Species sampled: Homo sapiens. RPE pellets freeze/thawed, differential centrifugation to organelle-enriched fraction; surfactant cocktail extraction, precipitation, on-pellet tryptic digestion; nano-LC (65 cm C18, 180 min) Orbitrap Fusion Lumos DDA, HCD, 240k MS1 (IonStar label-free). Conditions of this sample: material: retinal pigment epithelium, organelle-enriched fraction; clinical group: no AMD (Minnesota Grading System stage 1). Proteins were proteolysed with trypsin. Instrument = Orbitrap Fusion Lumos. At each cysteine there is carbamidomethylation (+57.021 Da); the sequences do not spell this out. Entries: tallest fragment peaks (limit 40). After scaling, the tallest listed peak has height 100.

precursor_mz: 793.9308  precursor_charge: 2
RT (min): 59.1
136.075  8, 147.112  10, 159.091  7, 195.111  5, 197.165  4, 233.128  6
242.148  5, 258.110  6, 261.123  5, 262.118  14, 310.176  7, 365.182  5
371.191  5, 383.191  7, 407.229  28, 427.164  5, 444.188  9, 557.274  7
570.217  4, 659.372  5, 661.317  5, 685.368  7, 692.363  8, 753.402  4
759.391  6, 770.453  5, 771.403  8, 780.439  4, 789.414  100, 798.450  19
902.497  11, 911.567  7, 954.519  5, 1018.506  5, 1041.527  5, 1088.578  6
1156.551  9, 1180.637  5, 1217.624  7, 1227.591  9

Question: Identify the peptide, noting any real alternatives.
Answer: KIQEWIPPSTPYK (confidence 99%)

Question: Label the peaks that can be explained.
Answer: immonium Y 136.075 | y1 147.112 | immonium W 159.091 | internal PP 195.111 | internal PY-CO 233.128 | internal IQ 242.148 | internal QE 258.110 | internal PY 261.123 | y2 310.176 | internal IQE 371.191 | internal PPST 383.191 | y3 407.229 | internal QEW 444.188 | internal IQEW 557.274 | b5 685.368 | y6 692.363 | a6 770.453 | y7-H2O 771.403 | b6-H2O 780.439 | y7 789.414 | b6 798.450 | y8 902.497 | y9 1088.578 | b10 1180.637 | y10 1217.624

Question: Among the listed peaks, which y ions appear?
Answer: y1, y2, y3, y6, y7, y8, y9 and y10.

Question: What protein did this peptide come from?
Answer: NADH dehydrogenase [ubiquinone] 1 alpha subcomplex subunit 12 (NDUFA12, Q9UI09), residues 133 to 145.